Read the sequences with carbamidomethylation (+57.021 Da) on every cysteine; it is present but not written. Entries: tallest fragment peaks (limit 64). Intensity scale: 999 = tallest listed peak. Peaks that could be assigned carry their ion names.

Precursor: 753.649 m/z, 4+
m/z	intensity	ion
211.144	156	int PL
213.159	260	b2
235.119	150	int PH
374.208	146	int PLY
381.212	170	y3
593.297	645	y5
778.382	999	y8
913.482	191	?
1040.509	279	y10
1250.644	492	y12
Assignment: VLGESPVPHTM[+15.9949]LNLKEPLYVGGAPDFSK
Match confidence: possible
Precursor neutral mass: 3010.567 Da

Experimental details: Sample from Mus musculus. The sample: strain: GAN-KP gastric cancer cells; material: extracellular vesicles from conditioned medium. The digest was prepared with trypsin. Spectra were acquired on Q Exactive.